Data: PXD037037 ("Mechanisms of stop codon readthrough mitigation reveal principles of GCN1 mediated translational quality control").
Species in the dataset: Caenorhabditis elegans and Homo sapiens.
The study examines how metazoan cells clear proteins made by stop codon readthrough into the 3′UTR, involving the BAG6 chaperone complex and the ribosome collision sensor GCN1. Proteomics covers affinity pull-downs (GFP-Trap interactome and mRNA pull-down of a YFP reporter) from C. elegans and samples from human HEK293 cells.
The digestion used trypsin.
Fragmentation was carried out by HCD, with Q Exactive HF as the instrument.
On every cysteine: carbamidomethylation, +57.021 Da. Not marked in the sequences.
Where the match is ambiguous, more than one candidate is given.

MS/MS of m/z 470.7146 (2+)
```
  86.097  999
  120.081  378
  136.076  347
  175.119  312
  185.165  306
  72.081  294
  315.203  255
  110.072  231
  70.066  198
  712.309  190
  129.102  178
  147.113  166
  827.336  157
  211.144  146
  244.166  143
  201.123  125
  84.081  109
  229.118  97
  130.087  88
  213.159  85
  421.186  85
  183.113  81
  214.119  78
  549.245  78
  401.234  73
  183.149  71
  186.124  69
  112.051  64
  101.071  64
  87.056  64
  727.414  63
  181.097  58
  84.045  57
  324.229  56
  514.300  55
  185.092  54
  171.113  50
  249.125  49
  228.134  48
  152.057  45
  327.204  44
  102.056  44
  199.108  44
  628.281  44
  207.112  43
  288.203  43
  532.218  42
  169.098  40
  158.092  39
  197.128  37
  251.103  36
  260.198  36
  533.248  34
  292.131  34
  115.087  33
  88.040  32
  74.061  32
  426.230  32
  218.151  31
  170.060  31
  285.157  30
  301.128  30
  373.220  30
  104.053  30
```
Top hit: IDYQMDR
Certainty: 99%
Modified residues: none
Molecular formula: C39H61N11O14S
Calculated mass: 939.4120 Da
Explained intensity: 38%
Bonds covered: 5 of 6
Protein's organism: Caenorhabditis elegans
Residues the ladder does not order: M5-D6
Peak annotations:
84.05  immonium Q-NH3
86.10  immonium L/I
88.04  immonium D
101.07  immonium Q
104.05  immonium M
136.08  immonium Y
158.09  y1-NH3
175.12  y1
201.12  a2
229.12  b2
421.19  y3
532.22  y4-NH3
549.25  y4
712.31  y5
827.34  y6